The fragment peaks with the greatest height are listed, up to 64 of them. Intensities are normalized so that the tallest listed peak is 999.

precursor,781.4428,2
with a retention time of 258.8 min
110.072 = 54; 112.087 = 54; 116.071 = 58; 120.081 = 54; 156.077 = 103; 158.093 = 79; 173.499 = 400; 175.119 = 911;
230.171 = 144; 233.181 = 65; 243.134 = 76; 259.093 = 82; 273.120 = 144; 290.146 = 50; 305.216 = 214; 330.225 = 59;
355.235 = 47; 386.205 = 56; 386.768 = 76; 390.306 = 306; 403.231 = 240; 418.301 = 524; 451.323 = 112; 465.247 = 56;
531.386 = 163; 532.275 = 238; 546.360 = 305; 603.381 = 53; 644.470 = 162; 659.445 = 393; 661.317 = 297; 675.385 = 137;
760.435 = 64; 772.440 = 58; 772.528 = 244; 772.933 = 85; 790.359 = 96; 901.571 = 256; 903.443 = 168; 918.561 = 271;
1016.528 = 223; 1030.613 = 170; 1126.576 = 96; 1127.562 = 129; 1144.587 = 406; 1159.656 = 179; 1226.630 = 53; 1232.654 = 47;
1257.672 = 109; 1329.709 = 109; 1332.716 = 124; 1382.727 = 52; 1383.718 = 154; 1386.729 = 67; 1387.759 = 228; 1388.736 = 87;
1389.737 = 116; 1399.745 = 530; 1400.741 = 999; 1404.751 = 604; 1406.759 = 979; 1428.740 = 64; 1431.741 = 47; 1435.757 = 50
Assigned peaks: 175.119 -> y1 +R | 290.146 -> y2 +D | 403.231 -> y3 +L | 532.275 -> y4 +E | 661.317 -> y5 +E | 790.359 -> y6 +E | 903.443 -> y7 +L | 1016.528 -> y8 +L | 1144.587 -> y9 +Q | 418.301 -> b1 +[TMTpro]-I | 546.360 -> b2 +Q | 659.445 -> b3 +L | 772.528 -> b4 +L | 901.571 -> b5 +E | 1030.613 -> b6 +E | 1159.656 -> b7 +E | 1387.759 -> b9 +LD | 158.093 -> y1-NH3 | 273.120 -> y2-NH3 | 386.205 -> y3-NH3 | 1126.576 -> y9-H2O | 1127.562 -> y9-NH3 | 390.306 -> a1 | 772.440 -> precursor-H2O^2 | 772.933 -> precursor-NH3^2 | 243.134 -> int LE | 259.093 -> int EE | 355.235 -> int QLL | 112.087 -> immonium R-NH3 | 305.216 -> cleaved tag
Sequence: [TMTpro]-IQLLEEELDR
Posterior probability: 0.99
Other contenders: none in contention
Mods: a TMTpro tag on the N-terminus
Error: +1.7 ppm
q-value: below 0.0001
Neutral mass: 1560.871 Da
Residues the ladder does not order: none

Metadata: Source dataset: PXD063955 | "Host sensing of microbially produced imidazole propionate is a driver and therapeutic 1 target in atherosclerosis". The biological source of the sample is Mus musculus. The protein sample was treated with trypsin for digestion. Spectra were recorded on Orbitrap Fusion using HCD fragmentation.